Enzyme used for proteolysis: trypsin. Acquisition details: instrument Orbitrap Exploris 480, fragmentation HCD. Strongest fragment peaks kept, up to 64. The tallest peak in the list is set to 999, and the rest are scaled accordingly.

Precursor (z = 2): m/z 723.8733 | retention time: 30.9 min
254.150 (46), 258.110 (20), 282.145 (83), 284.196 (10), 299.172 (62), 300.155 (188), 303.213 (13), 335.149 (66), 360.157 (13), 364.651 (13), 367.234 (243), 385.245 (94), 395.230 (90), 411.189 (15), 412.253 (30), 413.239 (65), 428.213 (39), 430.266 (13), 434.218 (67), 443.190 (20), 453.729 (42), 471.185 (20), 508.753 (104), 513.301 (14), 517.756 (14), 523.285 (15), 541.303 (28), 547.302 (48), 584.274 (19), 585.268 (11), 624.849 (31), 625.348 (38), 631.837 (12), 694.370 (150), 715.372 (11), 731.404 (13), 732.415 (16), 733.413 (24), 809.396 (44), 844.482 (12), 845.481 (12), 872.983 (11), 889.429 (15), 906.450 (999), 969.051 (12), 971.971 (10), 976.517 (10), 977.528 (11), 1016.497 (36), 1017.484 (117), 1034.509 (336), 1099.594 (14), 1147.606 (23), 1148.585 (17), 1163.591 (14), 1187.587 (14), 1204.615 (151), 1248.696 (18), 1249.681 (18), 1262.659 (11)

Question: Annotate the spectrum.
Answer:
y7 906.450
y8 1034.509
b3 300.155
y10 1204.615
y5 694.370
y8-NH3 1017.484
y8-H2O++ 508.753
a4 385.245
b4-H2O 395.230
b3-H2O 282.145
y3 434.218
y2 335.149
b4 413.239
int GIQ 299.172
y4 547.302
y6 809.396
y7++ 453.729
y8-H2O 1016.497
int IGIQ 412.253
b5 541.303
b5-H2O 523.285
y7-NH3 889.429
a5 513.301
y10-NH3 1187.587
y8++ 517.756
int PDF 360.157
int IGI 284.196

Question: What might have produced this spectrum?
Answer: EIGIQPDFLVC(cam)R, probability 0.99